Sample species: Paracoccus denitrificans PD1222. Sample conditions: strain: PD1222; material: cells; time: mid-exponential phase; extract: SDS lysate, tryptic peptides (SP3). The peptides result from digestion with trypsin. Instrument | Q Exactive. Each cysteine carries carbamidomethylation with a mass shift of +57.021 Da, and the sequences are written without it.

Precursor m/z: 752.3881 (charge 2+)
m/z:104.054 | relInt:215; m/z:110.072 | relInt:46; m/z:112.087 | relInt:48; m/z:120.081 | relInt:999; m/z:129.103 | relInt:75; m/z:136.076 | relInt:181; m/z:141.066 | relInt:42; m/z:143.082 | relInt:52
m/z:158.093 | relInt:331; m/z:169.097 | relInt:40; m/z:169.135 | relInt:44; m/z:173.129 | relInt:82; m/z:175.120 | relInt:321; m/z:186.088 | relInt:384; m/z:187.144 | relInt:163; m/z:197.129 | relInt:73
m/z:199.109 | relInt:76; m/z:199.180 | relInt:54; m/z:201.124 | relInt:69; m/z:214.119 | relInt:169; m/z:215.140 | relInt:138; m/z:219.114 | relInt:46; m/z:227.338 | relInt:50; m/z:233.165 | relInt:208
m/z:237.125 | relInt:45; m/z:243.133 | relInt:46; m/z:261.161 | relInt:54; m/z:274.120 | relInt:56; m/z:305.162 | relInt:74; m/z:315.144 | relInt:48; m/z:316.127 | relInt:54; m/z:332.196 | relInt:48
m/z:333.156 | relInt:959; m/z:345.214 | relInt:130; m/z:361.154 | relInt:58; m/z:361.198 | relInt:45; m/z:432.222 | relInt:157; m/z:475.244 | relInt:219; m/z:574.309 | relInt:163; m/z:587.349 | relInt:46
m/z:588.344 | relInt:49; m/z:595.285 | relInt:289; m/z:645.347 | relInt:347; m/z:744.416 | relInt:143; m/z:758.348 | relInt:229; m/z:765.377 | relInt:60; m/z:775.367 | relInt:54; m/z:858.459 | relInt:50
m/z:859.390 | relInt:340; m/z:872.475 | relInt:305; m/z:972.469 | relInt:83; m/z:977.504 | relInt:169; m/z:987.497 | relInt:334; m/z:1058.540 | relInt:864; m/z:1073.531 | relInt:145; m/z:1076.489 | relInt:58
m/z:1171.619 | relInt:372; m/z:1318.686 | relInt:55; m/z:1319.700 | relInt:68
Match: NAFIADQVAVNWR
Estimated confidence: confident, 99%
Mods: none
Elemental formula: C68H102N20O19
Precursor error: -0.9 ppm
Share of listed intensity explained: 66%
Bond coverage: 11 of 12
From protein: Uncharacterized peroxidase-related enzyme (Pden_3877, A1B8U9)
Species: Paracoccus denitrificans
Stretches of unproven order: N1-A2
Peak annotations: imm. R-NH3 112.087; imm. F 120.081; a2 158.093; y1 175.120; b2 186.088; VN internal 214.119; AF internal 219.114; FI-CO internal 233.165; FI internal 261.161; a3 305.162; b3-H2O 315.144; b3-NH3 316.127; AFI internal 332.196; b3 333.156; y2 361.198; y3 475.244; y4 574.309; y5 645.347; y6 744.416; y7 872.475; y8 987.497; y9 1058.540; y10 1171.619; y11 1318.686; y11 13C 1319.700